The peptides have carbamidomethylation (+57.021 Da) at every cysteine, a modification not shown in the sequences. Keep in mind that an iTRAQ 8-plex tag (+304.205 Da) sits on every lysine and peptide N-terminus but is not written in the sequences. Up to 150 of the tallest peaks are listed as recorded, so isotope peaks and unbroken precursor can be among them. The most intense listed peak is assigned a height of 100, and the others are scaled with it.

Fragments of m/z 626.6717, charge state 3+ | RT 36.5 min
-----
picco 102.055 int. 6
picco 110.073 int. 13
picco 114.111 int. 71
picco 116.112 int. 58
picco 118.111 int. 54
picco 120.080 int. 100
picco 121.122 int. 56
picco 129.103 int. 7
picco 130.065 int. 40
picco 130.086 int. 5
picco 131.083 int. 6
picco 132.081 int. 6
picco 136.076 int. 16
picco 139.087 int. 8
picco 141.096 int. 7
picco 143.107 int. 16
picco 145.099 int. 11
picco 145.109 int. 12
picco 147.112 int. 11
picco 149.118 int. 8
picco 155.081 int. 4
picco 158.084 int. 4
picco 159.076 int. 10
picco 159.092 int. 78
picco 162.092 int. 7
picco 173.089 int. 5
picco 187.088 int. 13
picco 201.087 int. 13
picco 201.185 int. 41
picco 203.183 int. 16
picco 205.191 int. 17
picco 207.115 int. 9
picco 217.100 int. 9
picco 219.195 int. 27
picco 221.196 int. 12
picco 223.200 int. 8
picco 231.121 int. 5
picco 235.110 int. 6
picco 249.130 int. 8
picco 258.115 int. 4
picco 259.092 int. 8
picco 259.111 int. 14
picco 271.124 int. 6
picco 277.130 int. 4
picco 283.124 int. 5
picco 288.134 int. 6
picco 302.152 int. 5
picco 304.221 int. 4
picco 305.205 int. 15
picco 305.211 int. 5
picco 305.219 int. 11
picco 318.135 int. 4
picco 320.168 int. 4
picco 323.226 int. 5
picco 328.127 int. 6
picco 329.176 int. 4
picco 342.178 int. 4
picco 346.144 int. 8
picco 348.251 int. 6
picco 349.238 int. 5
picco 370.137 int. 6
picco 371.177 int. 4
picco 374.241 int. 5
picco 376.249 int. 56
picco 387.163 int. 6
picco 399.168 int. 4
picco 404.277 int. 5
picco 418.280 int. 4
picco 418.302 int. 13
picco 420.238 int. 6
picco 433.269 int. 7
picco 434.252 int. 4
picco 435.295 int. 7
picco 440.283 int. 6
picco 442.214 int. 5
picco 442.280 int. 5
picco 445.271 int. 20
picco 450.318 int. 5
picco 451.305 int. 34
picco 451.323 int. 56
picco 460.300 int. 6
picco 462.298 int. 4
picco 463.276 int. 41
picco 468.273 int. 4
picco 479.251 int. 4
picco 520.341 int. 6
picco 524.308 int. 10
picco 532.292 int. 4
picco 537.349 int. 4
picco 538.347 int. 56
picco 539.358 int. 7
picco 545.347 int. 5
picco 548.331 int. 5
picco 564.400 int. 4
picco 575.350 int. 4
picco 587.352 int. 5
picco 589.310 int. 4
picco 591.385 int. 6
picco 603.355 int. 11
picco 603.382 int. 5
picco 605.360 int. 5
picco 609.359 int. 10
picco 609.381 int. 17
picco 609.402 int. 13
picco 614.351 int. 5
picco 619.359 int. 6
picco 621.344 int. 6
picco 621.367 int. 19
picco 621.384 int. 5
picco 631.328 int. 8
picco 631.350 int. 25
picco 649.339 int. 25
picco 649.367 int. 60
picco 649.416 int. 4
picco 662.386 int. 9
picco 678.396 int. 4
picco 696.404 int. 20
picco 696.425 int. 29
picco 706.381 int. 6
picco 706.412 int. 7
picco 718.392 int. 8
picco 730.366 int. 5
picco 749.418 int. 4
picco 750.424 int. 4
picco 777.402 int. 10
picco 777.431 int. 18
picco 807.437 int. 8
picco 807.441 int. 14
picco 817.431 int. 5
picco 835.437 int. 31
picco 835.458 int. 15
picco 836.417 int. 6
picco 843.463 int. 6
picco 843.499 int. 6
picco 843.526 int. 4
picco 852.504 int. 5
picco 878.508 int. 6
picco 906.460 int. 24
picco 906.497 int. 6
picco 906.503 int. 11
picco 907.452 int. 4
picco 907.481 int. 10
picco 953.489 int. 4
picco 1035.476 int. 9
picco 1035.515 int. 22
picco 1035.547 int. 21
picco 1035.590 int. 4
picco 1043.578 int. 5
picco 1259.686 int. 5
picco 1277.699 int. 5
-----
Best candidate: ASWWAEFSASK
Confidence in the match: 99%
Not ruled out: none close
Calculated mass: 1876.9933 Da
Mass error: -0.0 ppm
Explained intensity: 43%
Bonds covered: 10 of 10
Protein: Acyl-coenzyme A oxidase (ACOX3, A0ABI7Z2U2)
Taxon: Felis catus
Labelled peaks:
159.092 W immonium
114.111 reporter
649.367 b_3
116.112 reporter
376.249 b_1
451.323 y_1
121.122 reporter
538.347 y_2
118.111 reporter
463.276 b_2
835.437 b_4
696.425 y_4
631.350 b_3-18
906.460 b_5
1035.515 b_6
445.271 b_2-18
621.367 a_3
609.381 y_3
807.441 a_4
435.295 a_2
387.163 int WAE
843.499 y_5
591.385 y_3-18
348.251 a_1
520.341 y_2-18
102.055 E immonium
305.211 tag ion
817.431 b_4-18
1043.578 y_7
678.396 y_4-18

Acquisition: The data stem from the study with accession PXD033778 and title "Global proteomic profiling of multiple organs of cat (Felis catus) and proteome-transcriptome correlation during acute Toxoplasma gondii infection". Taxon: Felis catus. Sample details: time: 7 days post-infection. Enzyme: trypsin. Note that the instrument was TripleTOF 5600.